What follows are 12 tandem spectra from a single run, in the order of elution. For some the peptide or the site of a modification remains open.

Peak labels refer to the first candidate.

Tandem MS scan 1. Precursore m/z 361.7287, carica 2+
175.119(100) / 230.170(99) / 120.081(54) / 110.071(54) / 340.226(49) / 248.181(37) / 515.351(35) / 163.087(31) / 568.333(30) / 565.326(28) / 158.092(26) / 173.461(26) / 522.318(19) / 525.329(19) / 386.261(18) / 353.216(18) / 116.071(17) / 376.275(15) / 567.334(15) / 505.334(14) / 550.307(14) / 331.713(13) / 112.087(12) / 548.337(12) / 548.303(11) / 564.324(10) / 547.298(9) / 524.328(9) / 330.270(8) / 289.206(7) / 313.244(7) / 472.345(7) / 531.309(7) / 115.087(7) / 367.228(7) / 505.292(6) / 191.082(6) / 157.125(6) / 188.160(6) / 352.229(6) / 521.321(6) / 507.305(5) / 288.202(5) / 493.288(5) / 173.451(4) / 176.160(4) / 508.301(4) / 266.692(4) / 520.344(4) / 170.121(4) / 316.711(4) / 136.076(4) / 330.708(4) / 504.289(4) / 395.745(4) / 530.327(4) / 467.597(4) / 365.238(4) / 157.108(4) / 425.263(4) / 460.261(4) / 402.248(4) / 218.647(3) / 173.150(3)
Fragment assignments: none
Best match: not identified

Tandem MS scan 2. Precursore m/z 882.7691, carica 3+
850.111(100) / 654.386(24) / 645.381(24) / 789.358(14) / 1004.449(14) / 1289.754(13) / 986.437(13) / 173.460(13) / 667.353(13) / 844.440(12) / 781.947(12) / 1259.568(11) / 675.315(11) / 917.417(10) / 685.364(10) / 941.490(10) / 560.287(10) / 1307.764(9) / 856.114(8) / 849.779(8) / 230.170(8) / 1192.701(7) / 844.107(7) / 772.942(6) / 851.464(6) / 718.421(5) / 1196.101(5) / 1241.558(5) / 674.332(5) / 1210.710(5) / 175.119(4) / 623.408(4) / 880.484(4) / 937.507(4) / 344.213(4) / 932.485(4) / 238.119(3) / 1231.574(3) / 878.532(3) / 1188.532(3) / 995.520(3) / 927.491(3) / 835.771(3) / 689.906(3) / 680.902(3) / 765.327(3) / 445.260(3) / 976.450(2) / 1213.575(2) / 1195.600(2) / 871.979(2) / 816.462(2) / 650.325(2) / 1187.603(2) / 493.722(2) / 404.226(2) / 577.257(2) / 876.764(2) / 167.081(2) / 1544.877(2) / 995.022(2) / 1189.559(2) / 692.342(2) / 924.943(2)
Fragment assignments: none
Best match: unassigned

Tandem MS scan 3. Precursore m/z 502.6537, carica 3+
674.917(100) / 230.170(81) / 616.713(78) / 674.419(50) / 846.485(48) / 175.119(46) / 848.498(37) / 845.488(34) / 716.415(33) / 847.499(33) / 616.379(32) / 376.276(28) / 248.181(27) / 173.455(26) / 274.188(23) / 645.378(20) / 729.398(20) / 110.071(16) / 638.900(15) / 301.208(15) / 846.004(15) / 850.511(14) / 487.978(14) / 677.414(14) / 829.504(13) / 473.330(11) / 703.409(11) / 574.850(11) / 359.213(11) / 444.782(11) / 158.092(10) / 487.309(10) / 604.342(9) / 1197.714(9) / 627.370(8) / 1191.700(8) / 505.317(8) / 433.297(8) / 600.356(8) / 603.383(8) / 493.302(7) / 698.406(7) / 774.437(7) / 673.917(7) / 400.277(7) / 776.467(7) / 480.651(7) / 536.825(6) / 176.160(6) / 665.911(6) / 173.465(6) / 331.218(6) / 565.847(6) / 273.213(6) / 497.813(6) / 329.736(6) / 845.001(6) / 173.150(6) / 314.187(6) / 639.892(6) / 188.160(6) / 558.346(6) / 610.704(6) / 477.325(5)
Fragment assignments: 376.276 y1 +K(tmt), 505.317 y2 +E, 848.498 y5 +ETL, 603.383 y6++ +K(tmt), 301.208 b1 +(tmt)-A, 329.736 b2++ +K(tmt), 444.782 b4++ +ET, 565.847 b6++ +LE, 487.309 y2-H2O, 273.213 a1, 230.170 tag ion
Best match: (tmt)-AK(tmt)ETLEK(tmt)
Estimated confidence: low, 45%
Alternative assignments: (tmt)-AK(tmt)EEITK(tmt) (very low, 20%)
Another sequence also explains some of the peaks.

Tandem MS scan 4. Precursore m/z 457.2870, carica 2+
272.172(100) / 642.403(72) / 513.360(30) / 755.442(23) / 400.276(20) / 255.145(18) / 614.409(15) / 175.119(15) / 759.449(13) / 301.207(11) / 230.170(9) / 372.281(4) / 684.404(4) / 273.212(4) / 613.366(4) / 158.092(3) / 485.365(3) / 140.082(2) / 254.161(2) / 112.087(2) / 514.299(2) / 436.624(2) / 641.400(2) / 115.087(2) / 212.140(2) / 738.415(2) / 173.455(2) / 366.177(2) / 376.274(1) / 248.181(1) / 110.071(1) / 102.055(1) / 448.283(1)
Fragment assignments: none
Best match: unidentified

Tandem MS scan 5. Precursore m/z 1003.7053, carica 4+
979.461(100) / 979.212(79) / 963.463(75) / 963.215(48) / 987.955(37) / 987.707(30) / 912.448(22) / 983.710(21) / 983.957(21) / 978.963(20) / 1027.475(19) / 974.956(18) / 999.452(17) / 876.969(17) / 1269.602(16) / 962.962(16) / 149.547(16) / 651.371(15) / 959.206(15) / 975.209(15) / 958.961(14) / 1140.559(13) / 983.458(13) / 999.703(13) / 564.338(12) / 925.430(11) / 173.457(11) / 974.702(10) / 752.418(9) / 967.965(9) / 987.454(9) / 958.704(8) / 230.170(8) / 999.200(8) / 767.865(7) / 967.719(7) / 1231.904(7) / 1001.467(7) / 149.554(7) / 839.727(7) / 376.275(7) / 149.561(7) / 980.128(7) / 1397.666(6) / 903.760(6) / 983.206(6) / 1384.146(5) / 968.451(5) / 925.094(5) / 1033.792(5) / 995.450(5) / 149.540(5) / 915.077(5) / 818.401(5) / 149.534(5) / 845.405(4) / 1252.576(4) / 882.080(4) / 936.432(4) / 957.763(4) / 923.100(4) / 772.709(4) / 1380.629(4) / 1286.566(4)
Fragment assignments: none
Best match: no reliable match

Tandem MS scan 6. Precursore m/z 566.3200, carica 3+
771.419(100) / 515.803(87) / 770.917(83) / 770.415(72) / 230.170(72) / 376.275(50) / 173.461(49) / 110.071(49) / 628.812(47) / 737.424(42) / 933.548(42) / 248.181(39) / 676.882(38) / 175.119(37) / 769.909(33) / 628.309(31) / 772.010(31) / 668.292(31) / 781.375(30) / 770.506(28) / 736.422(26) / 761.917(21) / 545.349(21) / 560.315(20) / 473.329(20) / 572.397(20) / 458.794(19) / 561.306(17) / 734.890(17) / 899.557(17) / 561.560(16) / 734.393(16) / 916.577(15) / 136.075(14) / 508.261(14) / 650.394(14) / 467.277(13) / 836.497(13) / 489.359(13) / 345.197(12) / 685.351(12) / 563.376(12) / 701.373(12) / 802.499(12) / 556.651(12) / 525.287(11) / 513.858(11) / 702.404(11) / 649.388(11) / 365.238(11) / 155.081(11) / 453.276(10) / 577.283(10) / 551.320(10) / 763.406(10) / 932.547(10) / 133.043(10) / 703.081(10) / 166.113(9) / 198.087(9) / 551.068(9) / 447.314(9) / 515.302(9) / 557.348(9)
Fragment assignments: 175.119 y1 +R, 916.577 y6, 458.794 y6++, 676.882 y9++ +YC(cam)L, 345.197 b1 +(tmt)-D, 508.261 b2 +Y, 668.292 b3 +C(cam), 781.375 b4 +L, 761.917 b9++, 802.499 y5-NH3, 899.557 y6-NH3, 560.315 precursor-H2O+++, 133.043 Imm-C(cam), 136.075 Imm-Y, 230.170 tag ion
Best match: (tmt)-DYC(cam)LPSSIK(tmt)R
Estimated confidence: low, 55%
Alternative assignments: -

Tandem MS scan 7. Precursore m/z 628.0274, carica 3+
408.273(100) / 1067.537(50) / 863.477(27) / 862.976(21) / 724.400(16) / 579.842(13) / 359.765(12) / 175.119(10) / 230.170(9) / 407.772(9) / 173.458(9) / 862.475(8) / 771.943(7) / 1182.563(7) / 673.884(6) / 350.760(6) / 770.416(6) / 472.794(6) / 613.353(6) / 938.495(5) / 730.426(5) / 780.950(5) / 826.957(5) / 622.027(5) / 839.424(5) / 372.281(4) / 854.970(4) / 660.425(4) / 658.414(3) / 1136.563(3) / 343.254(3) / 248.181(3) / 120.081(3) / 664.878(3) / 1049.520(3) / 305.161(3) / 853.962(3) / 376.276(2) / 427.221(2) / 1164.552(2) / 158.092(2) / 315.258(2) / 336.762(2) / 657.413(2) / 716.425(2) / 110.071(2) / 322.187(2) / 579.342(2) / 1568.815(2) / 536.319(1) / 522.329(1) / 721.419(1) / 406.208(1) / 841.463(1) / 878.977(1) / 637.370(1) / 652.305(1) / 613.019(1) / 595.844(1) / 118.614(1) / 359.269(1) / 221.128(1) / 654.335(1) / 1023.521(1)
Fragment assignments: none
Best match: none found

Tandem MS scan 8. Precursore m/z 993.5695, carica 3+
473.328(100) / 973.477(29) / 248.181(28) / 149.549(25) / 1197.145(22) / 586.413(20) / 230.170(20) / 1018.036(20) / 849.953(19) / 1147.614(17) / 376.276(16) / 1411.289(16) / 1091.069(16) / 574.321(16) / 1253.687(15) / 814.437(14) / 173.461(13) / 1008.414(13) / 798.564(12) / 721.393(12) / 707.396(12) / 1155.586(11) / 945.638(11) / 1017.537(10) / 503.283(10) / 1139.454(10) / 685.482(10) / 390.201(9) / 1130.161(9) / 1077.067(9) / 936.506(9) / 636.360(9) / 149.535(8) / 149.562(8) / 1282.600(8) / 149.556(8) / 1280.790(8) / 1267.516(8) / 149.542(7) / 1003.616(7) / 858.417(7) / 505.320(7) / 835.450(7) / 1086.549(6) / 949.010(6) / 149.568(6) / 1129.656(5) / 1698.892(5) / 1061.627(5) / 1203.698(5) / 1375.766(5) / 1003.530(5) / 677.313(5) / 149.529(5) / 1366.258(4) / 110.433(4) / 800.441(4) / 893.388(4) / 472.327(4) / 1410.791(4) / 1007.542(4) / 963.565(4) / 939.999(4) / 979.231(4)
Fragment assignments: none
Best match: none found

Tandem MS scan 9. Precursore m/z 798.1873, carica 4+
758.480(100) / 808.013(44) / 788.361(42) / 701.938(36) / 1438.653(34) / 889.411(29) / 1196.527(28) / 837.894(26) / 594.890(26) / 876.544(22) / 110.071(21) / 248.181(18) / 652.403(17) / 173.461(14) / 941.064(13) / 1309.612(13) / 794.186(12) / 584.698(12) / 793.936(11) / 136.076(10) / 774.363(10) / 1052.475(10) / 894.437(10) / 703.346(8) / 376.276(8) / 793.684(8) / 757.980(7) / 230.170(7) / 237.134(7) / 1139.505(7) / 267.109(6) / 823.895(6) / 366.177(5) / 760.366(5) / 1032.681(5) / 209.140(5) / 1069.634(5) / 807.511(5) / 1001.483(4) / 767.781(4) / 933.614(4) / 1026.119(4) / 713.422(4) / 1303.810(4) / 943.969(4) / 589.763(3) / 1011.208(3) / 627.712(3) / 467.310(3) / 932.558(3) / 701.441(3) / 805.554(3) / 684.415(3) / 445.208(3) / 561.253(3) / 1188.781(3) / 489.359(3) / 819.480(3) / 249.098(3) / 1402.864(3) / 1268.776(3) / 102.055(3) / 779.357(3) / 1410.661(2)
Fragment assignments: none
Best match: unidentified

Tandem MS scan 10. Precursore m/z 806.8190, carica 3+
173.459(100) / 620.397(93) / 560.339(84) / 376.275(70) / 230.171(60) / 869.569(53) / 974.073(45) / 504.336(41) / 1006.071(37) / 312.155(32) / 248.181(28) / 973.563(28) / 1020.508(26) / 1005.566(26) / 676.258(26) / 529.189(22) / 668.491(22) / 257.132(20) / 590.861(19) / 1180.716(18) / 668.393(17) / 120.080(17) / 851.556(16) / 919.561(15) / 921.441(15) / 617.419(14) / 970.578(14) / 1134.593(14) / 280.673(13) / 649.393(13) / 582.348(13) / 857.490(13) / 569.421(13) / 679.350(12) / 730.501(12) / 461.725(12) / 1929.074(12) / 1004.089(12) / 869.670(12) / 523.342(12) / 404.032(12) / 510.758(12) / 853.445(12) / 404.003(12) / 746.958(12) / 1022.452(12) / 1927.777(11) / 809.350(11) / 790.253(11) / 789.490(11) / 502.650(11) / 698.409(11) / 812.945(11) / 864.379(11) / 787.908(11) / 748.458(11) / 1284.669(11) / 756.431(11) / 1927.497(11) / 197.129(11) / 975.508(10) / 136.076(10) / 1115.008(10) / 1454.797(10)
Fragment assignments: none
Best match: not identified

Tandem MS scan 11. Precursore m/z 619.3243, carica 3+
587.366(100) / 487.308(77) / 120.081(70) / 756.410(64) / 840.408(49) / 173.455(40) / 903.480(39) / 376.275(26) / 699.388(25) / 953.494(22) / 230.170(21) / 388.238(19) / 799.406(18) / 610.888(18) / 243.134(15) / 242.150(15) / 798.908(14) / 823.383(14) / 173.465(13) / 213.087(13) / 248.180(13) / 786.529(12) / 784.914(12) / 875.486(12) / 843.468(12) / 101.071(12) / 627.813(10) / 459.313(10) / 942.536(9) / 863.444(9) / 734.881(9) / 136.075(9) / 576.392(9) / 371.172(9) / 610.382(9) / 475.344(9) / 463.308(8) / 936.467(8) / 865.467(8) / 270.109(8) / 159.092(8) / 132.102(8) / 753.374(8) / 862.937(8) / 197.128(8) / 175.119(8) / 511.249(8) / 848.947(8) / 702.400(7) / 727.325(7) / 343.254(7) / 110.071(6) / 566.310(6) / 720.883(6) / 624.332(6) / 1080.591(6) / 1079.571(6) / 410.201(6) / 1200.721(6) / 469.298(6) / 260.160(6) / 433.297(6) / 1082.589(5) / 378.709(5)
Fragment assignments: none
Best match: unknown

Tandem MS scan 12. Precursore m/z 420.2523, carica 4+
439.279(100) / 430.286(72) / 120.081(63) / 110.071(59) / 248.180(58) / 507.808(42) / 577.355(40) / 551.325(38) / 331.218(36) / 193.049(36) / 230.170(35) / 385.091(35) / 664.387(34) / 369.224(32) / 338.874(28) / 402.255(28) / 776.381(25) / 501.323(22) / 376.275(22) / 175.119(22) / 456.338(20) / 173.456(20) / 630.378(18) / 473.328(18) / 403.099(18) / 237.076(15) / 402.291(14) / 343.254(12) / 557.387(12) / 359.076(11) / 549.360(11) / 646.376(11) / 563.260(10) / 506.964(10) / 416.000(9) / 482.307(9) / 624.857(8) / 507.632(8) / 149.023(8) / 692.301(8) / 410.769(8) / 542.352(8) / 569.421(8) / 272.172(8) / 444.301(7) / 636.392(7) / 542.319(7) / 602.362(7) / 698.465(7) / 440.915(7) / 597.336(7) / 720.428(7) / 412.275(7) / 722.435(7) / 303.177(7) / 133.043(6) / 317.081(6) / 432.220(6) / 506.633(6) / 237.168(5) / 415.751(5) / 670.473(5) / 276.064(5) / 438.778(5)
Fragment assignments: none
Best match: no peptide assigned

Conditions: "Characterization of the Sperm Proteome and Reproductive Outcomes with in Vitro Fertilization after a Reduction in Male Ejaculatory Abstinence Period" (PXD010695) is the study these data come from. The analysed material came from Homo sapiens. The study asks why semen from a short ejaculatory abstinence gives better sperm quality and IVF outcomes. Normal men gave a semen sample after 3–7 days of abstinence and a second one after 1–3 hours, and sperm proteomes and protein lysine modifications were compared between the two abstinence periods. Conditions of this sample: material: sperm from semen; clinical group: normal. The digest was prepared with trypsin. How were the spectra acquired? On Orbitrap Fusion, using HCD.